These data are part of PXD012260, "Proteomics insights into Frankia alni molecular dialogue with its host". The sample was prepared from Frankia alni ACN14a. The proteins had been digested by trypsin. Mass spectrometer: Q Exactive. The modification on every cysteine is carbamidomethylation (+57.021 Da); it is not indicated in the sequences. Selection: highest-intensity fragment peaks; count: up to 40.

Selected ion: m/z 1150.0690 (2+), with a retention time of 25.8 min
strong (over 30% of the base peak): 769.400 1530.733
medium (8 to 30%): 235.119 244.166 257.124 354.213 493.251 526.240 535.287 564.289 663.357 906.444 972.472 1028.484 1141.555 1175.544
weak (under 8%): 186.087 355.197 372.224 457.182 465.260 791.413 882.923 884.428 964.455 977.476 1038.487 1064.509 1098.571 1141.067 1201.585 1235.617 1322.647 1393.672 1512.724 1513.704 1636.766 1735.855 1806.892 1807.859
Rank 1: GQAVHAVQDASHTLDPHYQPK (confidence 0.99)
PTMs: none; Molecular formula: C100H151N31O32; Intensity explained: 89%; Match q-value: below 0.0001; Protein: N-acetylmuramoyl-L-alanine amidase (Cell wall hydrolase) (Autolysin) (FRAAL2794, Q0RM14); Protein positions: 59-79
Peaks accounted for:
* 186.09 = b2
* 235.12 = int. PH
* 244.17 = y2
* 257.12 = b3
* 354.21 = y3-H2O
* 355.20 = y3-NH3
* 372.22 = y3
* 465.26 = a5
* 493.25 = b5
* 526.24 = int. PHYQ
* 535.29 = y4
* 564.29 = b6
* 663.36 = b7
* 769.40 = y6
* 791.41 = b8
* 882.92 = b17++
* 884.43 = y7
* 906.44 = b9
* 964.46 = b18++
* 972.47 = y17++
* 977.48 = b10
* 1028.48 = b19++
* 1064.51 = b11
* 1141.07 = precursor-H2O++
* 1141.56 = precursor-NH3++
* 1235.62 = y10
* 1322.65 = y11
* 1512.72 = b15-H2O
* 1513.70 = b15-NH3
* 1530.73 = b15
* 1636.77 = y14